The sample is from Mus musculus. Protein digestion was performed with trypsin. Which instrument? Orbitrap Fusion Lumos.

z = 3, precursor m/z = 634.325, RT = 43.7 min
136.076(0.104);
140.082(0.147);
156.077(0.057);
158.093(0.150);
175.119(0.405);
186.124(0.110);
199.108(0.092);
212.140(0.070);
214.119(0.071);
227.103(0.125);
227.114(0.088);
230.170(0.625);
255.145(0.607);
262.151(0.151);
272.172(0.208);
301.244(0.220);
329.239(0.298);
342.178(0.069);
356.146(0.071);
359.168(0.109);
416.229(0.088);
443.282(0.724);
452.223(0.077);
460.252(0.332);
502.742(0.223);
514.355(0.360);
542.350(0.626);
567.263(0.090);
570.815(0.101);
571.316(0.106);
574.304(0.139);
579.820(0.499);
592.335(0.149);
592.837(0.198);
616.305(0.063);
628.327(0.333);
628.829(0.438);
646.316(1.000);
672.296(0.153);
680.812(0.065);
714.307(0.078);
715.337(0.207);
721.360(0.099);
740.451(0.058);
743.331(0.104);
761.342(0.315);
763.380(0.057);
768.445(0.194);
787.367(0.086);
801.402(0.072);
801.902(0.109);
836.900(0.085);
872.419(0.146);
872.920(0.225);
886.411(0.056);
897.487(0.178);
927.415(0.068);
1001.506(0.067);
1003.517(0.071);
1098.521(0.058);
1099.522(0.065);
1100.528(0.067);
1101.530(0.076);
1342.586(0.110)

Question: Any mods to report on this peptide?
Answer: Yes, the peptide is modified: a TMT 6/10/11-plex tag on the N-terminus and deamidation on N9.

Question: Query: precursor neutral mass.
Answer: Mass (neutral) 1899.953 Da, computed as (m/z − 1.00728) × 3.

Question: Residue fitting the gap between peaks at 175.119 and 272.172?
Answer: The gap comes to 97.053. The residue that fits is proline (P), residue mass 97.053.

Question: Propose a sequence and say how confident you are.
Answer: [TMT6plex]-VNVPEESRN[Deamidated]GETSPR [high]

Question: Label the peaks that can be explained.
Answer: 646.316 is y6, 443.282 is b2, 542.350 is b3, 230.170 is whole tag, 255.145 is y2-NH3, 628.829 is b9++ isotope, 175.119 is y1, 514.355 is a3, 628.327 is b9++, 460.252 is y4, 761.342 is y7, 329.239 is b1, 502.742 is y9++, 301.244 is a1, 272.172 is y2, 768.445 is b5, 897.487 is b6, 158.093 is y1-NH3, 227.103 is PE internal, 1342.586 is y12-NH3, 186.124 is NV-CO internal, 359.168 is SRN[Deamidated] internal, 571.316 is b8++ isotope, 743.331 is y7-H2O, 570.815 is b8++, 721.360 is b11++, 199.108 is PE-CO internal, 567.263 is y10++, 714.307 is PEESRN[Deamidated] internal, 214.119 is NV internal, 356.146 is PEE internal, 342.178 is y3-NH3, 740.451 is a5

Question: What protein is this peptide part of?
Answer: Gamma-adducin (Add3, Q9QYB5), residues 449 to 463.

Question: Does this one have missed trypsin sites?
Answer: 1: after R8.